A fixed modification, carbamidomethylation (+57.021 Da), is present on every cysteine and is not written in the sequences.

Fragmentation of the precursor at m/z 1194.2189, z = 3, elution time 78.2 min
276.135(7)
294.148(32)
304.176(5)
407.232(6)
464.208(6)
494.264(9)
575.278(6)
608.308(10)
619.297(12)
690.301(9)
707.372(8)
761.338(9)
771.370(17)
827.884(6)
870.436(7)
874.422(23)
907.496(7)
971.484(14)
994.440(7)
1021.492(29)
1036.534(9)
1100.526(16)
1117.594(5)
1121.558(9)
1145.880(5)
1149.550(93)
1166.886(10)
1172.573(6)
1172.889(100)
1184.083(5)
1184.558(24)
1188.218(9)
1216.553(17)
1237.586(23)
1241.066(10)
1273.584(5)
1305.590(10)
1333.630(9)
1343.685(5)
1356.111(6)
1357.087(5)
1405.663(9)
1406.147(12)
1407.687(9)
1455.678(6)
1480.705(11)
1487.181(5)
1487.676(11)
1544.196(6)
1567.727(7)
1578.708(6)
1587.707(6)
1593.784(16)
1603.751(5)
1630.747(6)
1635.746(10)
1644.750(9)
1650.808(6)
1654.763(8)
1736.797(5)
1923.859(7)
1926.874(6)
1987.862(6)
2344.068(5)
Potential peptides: {"FRCPEALFQPSFLGM(+15.99)ESCGIHETVYNSIM(+15.99)K": "very strong, 99%"}
Modified residues: oxidation on M15 and oxidation on M29 | Formula: C157H238N40O48S4 | Matched intensity: 87% | Cleavages seen: 23 of 29 | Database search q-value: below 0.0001 | Observed mass: 3579.635 Da | Order not shown by the fragments: F1-R2, P4-E5, P10-S11, M15-E16, G19-I20, M29-K30
Fragment matches:
1172.89	p-CH4SO³⁺
1149.55	b9
294.15	y2
1021.49	b8
1184.56	y21-CH4SO²⁺
1237.59	y10
874.42	b7
1216.55	y21²⁺
771.37	y6
1100.53	y9
1593.78	b13
971.48	y8
619.30	y10²⁺
1487.68	b25²⁺ 13C
1480.71	b12
1241.07	b21²⁺
1635.75	b28-NH3²⁺
1305.59	b22²⁺
608.31	y5
1188.22	p-H2O³⁺
1407.69	y12
1121.56	a9
690.30	b5
494.26	y4
761.34	b6
1333.63	b11
1036.53	y9-CH4SO
707.37	y6-CH4SO
1654.76	y14
1923.86	y17-CH4SO
276.14	y2-H2O
870.44	y7
994.44	y17²⁺
1567.73	y13
575.28	b9²⁺
827.88	y14²⁺
1987.86	y17
1544.20	b26²⁺
1926.87	b16
1578.71	b27-H2O²⁺
1587.71	b27²⁺
464.21	b3
1356.11	b23²⁺
1630.75	y28-NH3²⁺
1650.81	b14
407.23	y3
304.18	b2
1487.18	b25²⁺
2344.07	b20

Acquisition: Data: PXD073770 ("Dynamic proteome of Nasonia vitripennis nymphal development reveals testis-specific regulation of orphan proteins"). Species sampled: Nasonia vitripennis. The protein sample was treated with trypsin for digestion. The instrument in this experiment was Q Exactive HF.